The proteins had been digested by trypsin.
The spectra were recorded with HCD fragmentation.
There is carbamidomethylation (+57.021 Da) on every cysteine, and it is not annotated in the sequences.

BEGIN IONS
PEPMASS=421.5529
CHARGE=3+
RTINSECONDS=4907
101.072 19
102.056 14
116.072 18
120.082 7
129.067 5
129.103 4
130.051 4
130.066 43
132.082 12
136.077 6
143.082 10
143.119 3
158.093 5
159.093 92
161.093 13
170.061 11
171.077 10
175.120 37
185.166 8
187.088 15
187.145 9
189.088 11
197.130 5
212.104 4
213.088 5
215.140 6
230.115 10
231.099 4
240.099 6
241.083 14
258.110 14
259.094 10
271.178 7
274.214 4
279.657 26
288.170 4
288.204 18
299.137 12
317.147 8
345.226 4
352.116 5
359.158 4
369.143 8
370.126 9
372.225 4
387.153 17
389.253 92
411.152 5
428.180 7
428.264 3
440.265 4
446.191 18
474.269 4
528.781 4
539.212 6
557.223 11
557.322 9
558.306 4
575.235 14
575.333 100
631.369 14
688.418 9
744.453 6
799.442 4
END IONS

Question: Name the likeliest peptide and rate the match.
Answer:
* STQEEIWTLR | 0.99

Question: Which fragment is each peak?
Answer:
- 101.072: imm Q
- 102.056: imm E
- 158.093: y(1)-NH3
- 159.093: imm W
- 161.093: a(2)
- 171.077: b(2)-H2O
- 175.120: y(1)
- 187.145: int(TL-CO)
- 189.088: b(2)
- 197.130: int(TL-H2O)
- 212.104: int(TQ-H2O)
- 215.140: int(TL)
- 230.115: int(TQ)
- 231.099: int(EE-CO)
- 240.099: int(QE-H2O)
- 241.083: int(EE-H2O)
- 258.110: int(QE)
- 259.094: int(EE)
- 271.178: y(2)-NH3
- 279.657: y(4)-NH3++
- 288.170: y(4)++
- 288.204: y(2)
- 299.137: b(3)-H2O
- 317.147: b(3)
- 359.158: int(TQE)
- 369.143: int(QEE-H2O)
- 372.225: y(3)-NH3
- 387.153: int(QEE)
- 389.253: y(3)
- 428.180: b(4)-H2O
- 446.191: b(4)
- 528.781: y(8)-H2O++
- 557.223: b(5)-H2O
- 557.322: y(4)-H2O
- 558.306: y(4)-NH3
- 575.235: b(5)
- 575.333: y(4)
- 688.418: y(5)

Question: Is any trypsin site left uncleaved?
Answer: Missed sites: 0.